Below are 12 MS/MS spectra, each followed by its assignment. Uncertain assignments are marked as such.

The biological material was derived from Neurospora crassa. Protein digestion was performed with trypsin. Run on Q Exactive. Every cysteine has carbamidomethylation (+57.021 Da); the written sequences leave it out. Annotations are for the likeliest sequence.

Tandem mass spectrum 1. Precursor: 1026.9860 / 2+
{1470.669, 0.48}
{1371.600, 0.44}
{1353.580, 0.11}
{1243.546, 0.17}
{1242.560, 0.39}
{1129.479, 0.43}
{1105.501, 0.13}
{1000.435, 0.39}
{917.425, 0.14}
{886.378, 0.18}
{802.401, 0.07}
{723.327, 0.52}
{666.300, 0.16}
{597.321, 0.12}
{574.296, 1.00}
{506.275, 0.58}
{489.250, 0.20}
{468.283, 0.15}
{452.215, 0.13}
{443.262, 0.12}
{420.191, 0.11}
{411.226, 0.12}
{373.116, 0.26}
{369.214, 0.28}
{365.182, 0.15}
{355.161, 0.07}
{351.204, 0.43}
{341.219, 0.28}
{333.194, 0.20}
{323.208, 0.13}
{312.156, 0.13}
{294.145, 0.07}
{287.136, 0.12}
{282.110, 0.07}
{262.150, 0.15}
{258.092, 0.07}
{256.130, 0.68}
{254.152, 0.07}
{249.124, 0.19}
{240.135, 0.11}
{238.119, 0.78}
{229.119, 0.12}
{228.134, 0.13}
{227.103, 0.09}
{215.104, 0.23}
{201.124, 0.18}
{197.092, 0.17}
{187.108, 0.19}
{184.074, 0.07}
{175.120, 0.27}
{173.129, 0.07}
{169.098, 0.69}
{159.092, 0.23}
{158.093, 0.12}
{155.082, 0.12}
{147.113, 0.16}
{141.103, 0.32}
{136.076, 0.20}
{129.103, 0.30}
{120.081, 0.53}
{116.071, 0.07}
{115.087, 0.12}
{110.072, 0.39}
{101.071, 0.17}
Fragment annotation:
- a1+, 116.071
- imm(F), 120.081
- imm(Y), 136.076
- internal AP-CO, 141.103
- y1-NH3+, 158.093
- internal AP, 169.098
- internal SI-CO, 173.129
- y1+, 175.120
- a2+, 187.108
- b2-H2O+, 197.092
- internal SI, 201.124
- b2+, 215.104
- internal VE, 229.119
- internal PAS-H2O, 238.119
- internal APA, 240.135
- internal PAS, 256.130
- internal CP, 258.092
- y2+, 262.150
- b3-H2O+, 294.145
- b3+, 312.156
- b4-H2O+, 365.182
- internal PASI, 369.214
- b5-H2O+, 452.215
- internal PASIV, 468.283
- y4-NH3+, 489.250
- y4+, 506.275
- y5+, 666.300
- y6+, 723.327
- y7+, 886.378
- y8+, 1000.435
- y9+, 1129.479
- y10+, 1242.560
- y11-H2O+, 1353.580
- y11+, 1371.600
- y12+, 1470.669
Sequences that fit: {"E(me)APASIVELENYGCPFSR": "fairly high, 90%"}

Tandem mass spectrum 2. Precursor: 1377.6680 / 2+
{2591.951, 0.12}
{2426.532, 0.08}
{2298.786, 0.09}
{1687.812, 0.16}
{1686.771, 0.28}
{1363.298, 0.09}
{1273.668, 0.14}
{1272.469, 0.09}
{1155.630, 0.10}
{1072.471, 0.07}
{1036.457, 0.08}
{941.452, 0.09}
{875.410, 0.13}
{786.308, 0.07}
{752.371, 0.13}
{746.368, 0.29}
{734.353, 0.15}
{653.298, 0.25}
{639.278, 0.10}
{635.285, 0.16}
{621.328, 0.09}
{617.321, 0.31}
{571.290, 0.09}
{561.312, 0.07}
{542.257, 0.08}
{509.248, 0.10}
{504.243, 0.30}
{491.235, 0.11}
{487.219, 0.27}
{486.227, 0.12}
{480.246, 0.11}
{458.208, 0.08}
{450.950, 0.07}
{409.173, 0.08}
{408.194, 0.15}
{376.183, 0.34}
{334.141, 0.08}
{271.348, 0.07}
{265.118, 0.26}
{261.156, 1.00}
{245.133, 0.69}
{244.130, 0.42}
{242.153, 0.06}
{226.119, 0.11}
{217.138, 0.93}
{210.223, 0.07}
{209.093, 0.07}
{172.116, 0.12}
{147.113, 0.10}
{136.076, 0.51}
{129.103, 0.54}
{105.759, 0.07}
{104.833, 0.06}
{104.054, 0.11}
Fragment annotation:
- imm(M), 104.054
- y1-H2O+, 129.103
- imm(Y), 136.076
- y1+, 147.113
- a2+, 217.138
- y2-NH3+, 244.130
- b2+, 245.133
- y2+, 261.156
- internal YT, 265.118
- y3+, 376.183
- b3+, 408.194
- internal YTSG, 409.173
- y4-H2O+, 486.227
- y4-NH3+, 487.219
- b4-H2O+, 491.235
- y4+, 504.243
- b4+, 509.248
- y5+, 617.321
- b6-H2O+, 635.285
- b6+, 653.298
- b7-H2O+, 734.353
- y6+, 746.368
- b7+, 752.371
- y7+, 875.410
- y14+, 1687.812
Sequences that fit: {"MIYTSGVISDPN(deam)KEETLEELQDNK": "low, 60%", "MIYTSGVISDPNKEETLEELQDNK picked at isotope +1": "very low, 25%"}

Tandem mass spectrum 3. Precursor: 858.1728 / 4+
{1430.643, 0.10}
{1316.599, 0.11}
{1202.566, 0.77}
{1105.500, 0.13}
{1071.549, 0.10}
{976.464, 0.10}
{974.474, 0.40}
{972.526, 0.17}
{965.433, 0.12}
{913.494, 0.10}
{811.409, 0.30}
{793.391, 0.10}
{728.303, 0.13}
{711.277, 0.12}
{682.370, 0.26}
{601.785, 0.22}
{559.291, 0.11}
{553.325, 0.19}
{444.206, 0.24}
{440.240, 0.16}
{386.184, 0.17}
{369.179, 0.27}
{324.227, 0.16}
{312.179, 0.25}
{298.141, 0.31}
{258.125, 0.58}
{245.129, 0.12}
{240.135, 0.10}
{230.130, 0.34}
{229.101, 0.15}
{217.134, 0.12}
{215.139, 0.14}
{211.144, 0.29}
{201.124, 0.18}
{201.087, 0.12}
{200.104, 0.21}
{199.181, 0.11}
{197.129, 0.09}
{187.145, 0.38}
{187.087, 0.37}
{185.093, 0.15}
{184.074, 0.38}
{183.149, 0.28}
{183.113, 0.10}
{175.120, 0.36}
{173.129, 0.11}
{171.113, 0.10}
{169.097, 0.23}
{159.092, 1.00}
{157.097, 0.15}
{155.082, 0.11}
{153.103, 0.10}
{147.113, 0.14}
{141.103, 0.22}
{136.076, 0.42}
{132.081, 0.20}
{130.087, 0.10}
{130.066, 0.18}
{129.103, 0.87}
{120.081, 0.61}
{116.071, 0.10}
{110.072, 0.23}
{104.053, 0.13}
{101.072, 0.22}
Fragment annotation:
- imm(Q), 101.072
- imm(M), 104.053
- imm(H), 110.072
- imm(F), 120.081
- imm(Y), 136.076
- internal PA-CO, 141.103
- internal SP-CO, 157.097
- imm(W), 159.092
- internal PA, 169.097
- internal LS-CO, 173.129
- y1+, 175.120
- internal LS-H2O, 183.113
- internal PI-CO, 183.149
- internal SP, 185.093
- internal AQ, 200.104
- internal AE, 201.087
- internal LS, 201.124
- internal PI, 211.144
- internal PM, 229.101
- a2+, 230.130
- b2+, 258.125
- internal PAE, 298.141
- y2+, 312.179
- internal PII, 324.227
- y8+++, 369.179
- internal WAQ, 386.184
- y3+, 440.240
- b3+, 444.206
- y4+, 553.325
- y9++, 601.785
- y5+, 682.370
- y6-H2O+, 793.391
- y6+, 811.409
- y16++, 965.433
- y7+, 974.474
- y8+, 1105.500
- y9+, 1202.566
- y10+, 1316.599
- y11+, 1430.643
Sequences that fit: {"AWWAQGFKPIILSPAEAMNNPMYEELQHR picked at isotope +2": "medium, 80%", "AWWAQ(deam)GFKPIILSPAEAMNNPMYEELQHR picked at isotope +1": "very low, 15%"}

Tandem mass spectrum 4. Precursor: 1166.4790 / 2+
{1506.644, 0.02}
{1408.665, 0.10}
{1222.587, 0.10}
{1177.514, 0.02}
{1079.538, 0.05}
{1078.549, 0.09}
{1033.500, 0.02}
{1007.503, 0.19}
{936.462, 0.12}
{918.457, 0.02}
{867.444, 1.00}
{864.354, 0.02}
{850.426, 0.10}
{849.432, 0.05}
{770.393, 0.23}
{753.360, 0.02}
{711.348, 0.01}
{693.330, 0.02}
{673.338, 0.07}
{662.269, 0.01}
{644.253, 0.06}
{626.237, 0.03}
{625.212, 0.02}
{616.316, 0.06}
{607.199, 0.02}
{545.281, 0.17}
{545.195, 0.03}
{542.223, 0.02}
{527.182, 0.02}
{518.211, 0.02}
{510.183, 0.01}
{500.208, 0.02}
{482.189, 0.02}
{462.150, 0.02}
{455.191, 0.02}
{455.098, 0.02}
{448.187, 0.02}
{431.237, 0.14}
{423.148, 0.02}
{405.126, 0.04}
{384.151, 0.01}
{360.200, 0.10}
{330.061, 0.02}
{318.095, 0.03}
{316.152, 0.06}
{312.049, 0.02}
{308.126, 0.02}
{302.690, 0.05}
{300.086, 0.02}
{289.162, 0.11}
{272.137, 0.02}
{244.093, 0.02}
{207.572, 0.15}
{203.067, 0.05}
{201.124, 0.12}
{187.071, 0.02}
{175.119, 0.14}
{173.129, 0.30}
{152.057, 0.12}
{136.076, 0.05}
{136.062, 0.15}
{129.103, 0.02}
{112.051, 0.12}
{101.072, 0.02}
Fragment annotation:
- imm(Y), 136.076
- a2+, 173.129
- y1+, 175.119
- internal GE, 187.071
- b2+, 201.124
- internal DS, 203.067
- internal GEG, 244.093
- y2-NH3+, 272.137
- y2+, 289.162
- internal DSD-H2O, 300.086
- internal SGY, 308.126
- b3+, 316.152
- internal DSD, 318.095
- y3+, 360.200
- internal DSDS, 405.126
- y4+, 431.237
- b5-H2O+, 500.208
- b5+, 518.211
- y5+, 545.281
- y6+, 616.316
- b7-H2O+, 644.253
- b7+, 662.269
- y7+, 673.338
- y8-NH3+, 753.360
- y8+, 770.393
- y9-NH3+, 850.426
- y9+, 867.444
- y10-H3PO4+, 936.462
- y11-H3PO4+, 1007.503
- y12-H3PO4+, 1078.549
- y14-H3PO4+, 1222.587
- y16-H3PO4+, 1408.665
- y16+, 1506.644
Sequences that fit: {"TVDSDSGYGEGSAAS(ph)PPGANAANR picked at isotope +1": "high, 99%"}

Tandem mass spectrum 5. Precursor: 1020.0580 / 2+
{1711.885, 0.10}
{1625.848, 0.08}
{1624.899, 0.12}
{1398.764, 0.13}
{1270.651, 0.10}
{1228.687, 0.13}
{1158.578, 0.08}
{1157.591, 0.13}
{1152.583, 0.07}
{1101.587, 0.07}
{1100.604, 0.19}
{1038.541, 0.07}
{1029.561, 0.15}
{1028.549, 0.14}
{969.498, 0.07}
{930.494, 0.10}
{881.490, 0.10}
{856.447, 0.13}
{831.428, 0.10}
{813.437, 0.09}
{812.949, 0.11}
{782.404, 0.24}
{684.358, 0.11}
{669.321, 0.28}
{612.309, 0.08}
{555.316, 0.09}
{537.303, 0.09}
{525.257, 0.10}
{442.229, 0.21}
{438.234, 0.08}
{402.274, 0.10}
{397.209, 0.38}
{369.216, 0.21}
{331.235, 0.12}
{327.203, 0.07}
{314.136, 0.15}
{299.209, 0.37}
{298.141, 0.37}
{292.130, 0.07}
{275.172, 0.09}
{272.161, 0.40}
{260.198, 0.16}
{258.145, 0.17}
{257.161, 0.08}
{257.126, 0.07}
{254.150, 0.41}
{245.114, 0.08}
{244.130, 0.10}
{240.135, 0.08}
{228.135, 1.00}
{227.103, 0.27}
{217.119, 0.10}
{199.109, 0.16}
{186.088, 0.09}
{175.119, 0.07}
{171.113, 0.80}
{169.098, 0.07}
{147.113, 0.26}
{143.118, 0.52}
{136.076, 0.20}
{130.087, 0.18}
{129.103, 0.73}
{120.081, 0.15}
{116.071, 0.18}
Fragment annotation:
- y1-H2O+, 129.103
- y1-NH3+, 130.087
- a2+, 143.118
- y1+, 147.113
- b2+, 171.113
- b3-H2O+, 254.150
- internal ANA, 257.126
- y2+, 260.198
- b3+, 272.161
- internal PEA, 298.141
- internal AVK, 299.209
- internal AAAI, 327.203
- y3+, 331.235
- b4-H2O+, 397.209
- y4+, 402.274
- y16++, 812.949
- y10+, 1029.561
- y11+, 1100.604
- y12+, 1228.687
- y16+, 1624.899
Sequences that fit: {"AVTE(me)PEAVKAELEANAAAIK": "fairly high, 90%"}

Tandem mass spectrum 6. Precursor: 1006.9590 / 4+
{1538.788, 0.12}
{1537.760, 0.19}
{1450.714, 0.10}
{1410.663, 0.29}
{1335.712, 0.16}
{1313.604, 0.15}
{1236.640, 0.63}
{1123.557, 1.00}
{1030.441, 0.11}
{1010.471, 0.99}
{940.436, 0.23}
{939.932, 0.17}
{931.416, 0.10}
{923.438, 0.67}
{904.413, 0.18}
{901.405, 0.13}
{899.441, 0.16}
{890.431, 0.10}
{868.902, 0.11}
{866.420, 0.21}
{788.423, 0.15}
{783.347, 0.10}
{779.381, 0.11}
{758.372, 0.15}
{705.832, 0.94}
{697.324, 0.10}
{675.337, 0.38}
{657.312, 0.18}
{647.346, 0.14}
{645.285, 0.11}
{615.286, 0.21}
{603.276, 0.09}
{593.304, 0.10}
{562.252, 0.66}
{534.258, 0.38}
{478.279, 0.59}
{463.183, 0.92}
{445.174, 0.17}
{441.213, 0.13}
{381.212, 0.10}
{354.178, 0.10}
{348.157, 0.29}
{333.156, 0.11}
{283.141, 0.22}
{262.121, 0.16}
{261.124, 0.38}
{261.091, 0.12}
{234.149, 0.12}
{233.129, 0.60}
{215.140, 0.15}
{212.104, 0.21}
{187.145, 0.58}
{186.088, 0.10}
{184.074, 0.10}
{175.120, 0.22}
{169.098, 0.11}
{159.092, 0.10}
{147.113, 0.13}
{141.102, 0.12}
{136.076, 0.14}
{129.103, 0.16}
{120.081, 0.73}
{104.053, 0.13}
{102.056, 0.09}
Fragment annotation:
- imm(E), 102.056
- imm(M), 104.053
- imm(F), 120.081
- y1-H2O+, 129.103
- a2+, 141.102
- y1+, 147.113
- imm(W), 159.092
- b2+, 169.098
- y2+, 234.149
- b3+, 283.141
- internal AFN, 333.156
- b4+, 354.178
- y3+, 381.212
- b5+, 441.213
- internal ADEF, 463.183
- y12++, 657.312
- b13++, 697.324
- y13++, 705.832
- y7+, 783.347
- b9+, 866.420
- b16++, 868.902
- b17++, 904.413
- b18-NH3++, 931.416
- b18++, 939.932
- b18++ M+1, 940.436
- y12+, 1313.604
- y13+, 1410.663
Sequences that fit: {"APNASPAWAQDFHNTQAAMEAAFNAPPGTQFSADEFSK picked at isotope +2": "medium, 80%", "APNASPAWAQDFHNTQAAMEAAFN(deam)APPGTQFSADEFSK picked at isotope +1": "very low, 5%"}

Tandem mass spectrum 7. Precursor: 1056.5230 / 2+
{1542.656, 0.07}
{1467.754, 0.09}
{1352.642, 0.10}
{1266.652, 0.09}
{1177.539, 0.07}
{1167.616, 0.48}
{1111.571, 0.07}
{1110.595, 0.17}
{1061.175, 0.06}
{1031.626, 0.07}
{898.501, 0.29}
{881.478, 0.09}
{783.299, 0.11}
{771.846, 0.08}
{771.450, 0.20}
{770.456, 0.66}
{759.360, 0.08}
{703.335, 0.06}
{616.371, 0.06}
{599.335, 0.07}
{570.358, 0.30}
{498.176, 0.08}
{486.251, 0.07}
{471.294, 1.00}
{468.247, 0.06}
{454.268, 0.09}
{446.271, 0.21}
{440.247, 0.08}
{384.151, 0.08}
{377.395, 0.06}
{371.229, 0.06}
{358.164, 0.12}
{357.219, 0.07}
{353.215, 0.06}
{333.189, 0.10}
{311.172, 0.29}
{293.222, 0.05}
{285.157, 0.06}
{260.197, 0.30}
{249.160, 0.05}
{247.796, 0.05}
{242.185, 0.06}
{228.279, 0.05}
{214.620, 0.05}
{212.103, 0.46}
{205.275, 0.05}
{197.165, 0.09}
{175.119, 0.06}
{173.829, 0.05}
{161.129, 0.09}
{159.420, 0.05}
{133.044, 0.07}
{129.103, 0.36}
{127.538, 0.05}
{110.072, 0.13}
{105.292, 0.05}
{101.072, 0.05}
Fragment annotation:
- imm(Q), 101.072
- y1+, 175.119
- internal PGG, 212.103
- y3+, 333.189
- b5-H2O+, 384.151
- y4+, 446.271
- y6+, 616.371
- y8+, 770.456
- y9-NH3+, 881.478
- y9+, 898.501
- y11+, 1110.595
- y12+, 1167.616
- y15+, 1467.754
Sequences that fit: {"AN(deam)GTGLESNVGPDQPGGIITGR picked at isotope +1": "fairly high, 90%"}

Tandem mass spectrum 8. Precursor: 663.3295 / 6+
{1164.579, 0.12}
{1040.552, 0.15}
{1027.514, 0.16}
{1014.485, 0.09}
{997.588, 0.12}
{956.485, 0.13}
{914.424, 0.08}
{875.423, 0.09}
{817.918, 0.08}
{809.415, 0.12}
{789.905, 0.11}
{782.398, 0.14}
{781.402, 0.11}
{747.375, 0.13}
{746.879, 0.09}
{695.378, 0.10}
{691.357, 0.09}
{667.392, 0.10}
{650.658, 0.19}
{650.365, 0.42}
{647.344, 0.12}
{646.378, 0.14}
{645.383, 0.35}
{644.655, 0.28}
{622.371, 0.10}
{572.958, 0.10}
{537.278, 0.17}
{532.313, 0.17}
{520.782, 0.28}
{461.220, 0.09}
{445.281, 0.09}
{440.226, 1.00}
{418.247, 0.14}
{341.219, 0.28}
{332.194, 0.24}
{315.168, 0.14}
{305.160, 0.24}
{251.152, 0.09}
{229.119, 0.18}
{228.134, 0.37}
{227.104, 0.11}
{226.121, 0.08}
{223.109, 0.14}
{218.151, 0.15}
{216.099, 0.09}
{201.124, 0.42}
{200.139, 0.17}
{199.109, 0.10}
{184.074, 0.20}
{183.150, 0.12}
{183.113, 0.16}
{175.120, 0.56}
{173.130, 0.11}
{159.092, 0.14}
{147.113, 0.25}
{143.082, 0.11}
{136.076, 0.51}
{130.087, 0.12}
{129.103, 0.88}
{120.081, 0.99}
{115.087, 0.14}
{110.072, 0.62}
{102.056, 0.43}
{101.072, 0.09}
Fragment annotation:
- imm(E), 102.056
- imm(H), 110.072
- internal AA-CO, 115.087
- imm(F), 120.081
- y1-H2O+, 129.103
- y1-NH3+, 130.087
- imm(Y), 136.076
- internal AA, 143.082
- y1+, 147.113
- internal PT, 199.109
- y2-H2O+, 200.139
- y2-NH3+, 201.124
- internal TN, 216.099
- y2+, 218.151
- internal PE, 227.104
- internal NL, 228.134
- internal LH, 251.152
- y3-NH3+, 315.168
- y3+, 332.194
- b4+, 440.226
- y4+, 445.281
- b9++, 520.782
- y5+, 532.313
- b5+, 537.278
- b15+++, 572.958
- a6+, 622.371
- b6+, 650.365
- y6+, 695.378
- y13++, 746.879
- y13++ M+1, 747.375
- y14++, 782.398
- y7+, 809.415
- y15++, 817.918
- y8+, 956.485
- y9+, 1027.514
- b9+, 1040.552
- y10+, 1164.579
Sequences that fit: {"RAPDPLKFDPEN(deam)PTHFSFLEAATNLHAFNYSINAK picked at isotope +1": "low, 45%", "RAPDPLKFDPENPTHFSFLEAATNLHAFNYSINAK picked at isotope +2": "very low, 35%", "RAPDPLKFDPENPTHFSFLEAATN(deam)LHAFNYSINAK picked at isotope +1": "very low, 5%"}

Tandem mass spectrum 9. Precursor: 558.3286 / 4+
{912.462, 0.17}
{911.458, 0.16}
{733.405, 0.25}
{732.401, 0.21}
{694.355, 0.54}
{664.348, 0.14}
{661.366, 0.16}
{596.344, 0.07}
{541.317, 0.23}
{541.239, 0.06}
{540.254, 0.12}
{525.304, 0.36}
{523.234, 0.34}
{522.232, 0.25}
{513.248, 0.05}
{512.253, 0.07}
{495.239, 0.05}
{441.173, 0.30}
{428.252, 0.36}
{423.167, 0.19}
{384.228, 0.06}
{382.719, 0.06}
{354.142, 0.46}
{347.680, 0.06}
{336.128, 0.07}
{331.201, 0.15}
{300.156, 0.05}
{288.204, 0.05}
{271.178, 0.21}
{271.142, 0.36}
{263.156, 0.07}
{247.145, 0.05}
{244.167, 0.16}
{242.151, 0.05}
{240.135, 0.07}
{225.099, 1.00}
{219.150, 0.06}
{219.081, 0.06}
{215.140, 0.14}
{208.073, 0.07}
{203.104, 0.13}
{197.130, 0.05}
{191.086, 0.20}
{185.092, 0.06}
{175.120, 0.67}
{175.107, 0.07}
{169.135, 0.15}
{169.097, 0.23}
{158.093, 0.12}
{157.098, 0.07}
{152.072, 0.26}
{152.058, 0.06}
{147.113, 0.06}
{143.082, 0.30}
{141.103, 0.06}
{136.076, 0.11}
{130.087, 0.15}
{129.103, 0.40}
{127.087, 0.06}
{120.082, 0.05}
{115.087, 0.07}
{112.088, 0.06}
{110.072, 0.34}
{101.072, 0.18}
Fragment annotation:
- imm(R-NH3), 112.088
- y1-H2O+, 129.103
- y1-NH3+, 130.087
- y1+, 147.113
- y5++, 263.156
- y3+, 331.201
- y8++, 382.719
- y4+, 428.252
- y5+, 525.304
- y6+, 596.344
Sequences that fit: {"KRPSTATLNKPVTAPAAPPPSK picked at isotope +1": "fairly high, 85%"}

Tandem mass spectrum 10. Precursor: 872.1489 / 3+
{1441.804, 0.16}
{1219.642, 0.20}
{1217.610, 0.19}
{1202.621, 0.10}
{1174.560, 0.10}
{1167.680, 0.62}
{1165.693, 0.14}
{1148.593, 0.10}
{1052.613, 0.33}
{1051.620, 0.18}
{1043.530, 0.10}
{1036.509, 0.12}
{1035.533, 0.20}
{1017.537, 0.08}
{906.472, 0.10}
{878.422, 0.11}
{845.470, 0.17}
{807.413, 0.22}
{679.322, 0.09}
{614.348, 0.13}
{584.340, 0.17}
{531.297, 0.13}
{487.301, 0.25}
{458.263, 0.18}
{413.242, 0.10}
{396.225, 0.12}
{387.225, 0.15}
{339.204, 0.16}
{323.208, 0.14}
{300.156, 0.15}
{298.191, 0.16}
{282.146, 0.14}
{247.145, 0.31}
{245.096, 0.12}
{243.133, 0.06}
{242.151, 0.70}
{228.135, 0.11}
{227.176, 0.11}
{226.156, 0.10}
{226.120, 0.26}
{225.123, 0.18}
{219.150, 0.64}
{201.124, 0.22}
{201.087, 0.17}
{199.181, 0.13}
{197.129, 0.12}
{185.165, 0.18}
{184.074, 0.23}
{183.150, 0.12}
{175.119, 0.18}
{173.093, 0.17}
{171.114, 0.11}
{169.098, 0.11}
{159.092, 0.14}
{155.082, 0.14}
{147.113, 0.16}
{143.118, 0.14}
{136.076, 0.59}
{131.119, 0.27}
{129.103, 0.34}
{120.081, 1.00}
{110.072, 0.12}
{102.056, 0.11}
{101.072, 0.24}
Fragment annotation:
- imm(Q), 101.072
- imm(F), 120.081
- y1-H2O+, 129.103
- imm(Y), 136.076
- y1+, 147.113
- y2-NH3+, 201.124
- b2-NH3+, 225.123
- internal GPA, 226.120
- b2+, 242.151
- internal PPK, 323.208
- internal LGPA, 339.204
- internal QLGP, 396.225
- y12++, 584.340
- y9+, 845.470
- y20++, 1017.537
- y11-H2O+, 1052.613
- y12+, 1167.680
Sequences that fit: {"LQLGPAYGDFLASLPPKPSTSALAAK picked at isotope +1": "low, 60%"}

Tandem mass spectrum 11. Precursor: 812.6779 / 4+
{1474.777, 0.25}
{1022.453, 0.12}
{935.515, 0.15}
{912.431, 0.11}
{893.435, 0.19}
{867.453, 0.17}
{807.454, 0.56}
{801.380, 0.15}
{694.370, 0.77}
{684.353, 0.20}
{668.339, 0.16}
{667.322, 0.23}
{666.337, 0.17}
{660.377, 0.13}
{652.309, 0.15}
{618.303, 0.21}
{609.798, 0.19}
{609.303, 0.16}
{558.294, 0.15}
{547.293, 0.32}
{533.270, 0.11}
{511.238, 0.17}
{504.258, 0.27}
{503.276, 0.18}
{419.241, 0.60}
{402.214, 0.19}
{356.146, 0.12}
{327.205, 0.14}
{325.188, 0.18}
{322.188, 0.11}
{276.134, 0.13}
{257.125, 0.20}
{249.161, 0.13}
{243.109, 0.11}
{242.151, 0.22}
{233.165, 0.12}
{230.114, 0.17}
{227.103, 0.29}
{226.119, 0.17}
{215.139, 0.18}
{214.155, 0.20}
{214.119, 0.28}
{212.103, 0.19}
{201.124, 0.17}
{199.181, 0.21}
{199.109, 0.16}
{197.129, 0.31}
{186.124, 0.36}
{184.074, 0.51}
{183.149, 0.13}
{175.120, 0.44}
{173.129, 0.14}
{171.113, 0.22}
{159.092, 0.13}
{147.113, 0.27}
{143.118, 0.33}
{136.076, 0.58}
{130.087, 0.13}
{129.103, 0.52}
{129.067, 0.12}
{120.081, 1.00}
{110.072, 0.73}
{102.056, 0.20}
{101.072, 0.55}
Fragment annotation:
- a1+, 101.072
- imm(E), 102.056
- imm(H), 110.072
- imm(F), 120.081
- internal GA, 129.067
- imm(Y), 136.076
- internal VA-CO, 143.118
- internal VA, 171.113
- internal TV-CO, 173.129
- y1+, 175.120
- internal VN-CO, 186.124
- internal LT-H2O, 197.129
- internal PE-CO, 199.109
- internal TV, 201.124
- internal TQ-H2O, 212.103
- internal VN, 214.119
- a2+, 214.155
- internal LT, 215.139
- internal QP, 226.119
- internal PE, 227.103
- internal TQ, 230.114
- b2+, 242.151
- internal FQ, 276.134
- y2+, 322.188
- internal PGAV, 325.188
- internal PEE, 356.146
- y3-NH3+, 402.214
- y3+, 419.241
- b5-H2O+, 503.276
- b5-NH3+, 504.258
- b9-H2O++, 511.238
- b11-H2O++, 618.303
- b6-H2O+, 666.337
- b6-NH3+, 667.322
- b12-NH3++, 668.339
- b6+, 684.353
- y5+, 694.370
- y6+, 807.454
- y7+, 935.515
- b9-NH3+, 1022.453
- y13+, 1474.777
Sequences that fit: {"QLAAHYPEELTVVALHPGAVNTQLFQPFR picked at isotope +1": "medium, 80%", "QLAAHYPEELTVVALHPGAVN(deam)TQLFQPFR": "very low, 10%"}

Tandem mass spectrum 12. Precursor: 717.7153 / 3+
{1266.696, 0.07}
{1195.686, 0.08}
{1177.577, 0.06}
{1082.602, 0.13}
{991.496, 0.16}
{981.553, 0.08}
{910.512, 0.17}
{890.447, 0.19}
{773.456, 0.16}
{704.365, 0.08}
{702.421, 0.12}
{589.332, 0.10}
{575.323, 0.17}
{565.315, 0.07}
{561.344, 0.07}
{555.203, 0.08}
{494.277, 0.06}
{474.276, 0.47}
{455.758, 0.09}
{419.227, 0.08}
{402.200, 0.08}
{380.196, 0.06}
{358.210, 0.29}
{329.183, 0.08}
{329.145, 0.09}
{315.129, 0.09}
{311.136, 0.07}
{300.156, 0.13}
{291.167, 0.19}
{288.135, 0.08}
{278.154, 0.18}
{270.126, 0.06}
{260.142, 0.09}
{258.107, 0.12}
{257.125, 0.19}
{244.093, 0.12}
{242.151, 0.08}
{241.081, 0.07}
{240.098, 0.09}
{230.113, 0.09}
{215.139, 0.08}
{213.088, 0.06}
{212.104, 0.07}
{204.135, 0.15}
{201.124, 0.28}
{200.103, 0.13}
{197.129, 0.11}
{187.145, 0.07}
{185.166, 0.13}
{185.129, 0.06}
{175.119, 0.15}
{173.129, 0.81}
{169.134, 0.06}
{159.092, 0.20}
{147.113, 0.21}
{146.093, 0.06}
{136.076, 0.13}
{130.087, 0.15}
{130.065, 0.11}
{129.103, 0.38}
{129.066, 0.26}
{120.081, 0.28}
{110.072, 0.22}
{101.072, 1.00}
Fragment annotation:
- imm(Q), 101.072
- imm(H), 110.072
- y1-H2O+, 129.103
- y1-NH3+, 130.087
- y1+, 147.113
- a2+, 173.129
- b2+, 201.124
- y2+, 204.135
- y3+, 291.167
- internal DLA, 300.156
- internal QEA-H2O, 311.136
- internal AQD, 315.129
- internal QEA, 329.145
- b3+, 329.183
- y4-NH3+, 402.200
- y4+, 419.227
- y9++, 455.758
- y6+, 589.332
- y7+, 702.421
- y8+, 773.456
- y9+, 910.512
- y10+, 981.553
- y11+, 1082.602
- y12+, 1195.686
Sequences that fit: {"SLQEAQDLALTAHALAVQSGK": "high, 99%"}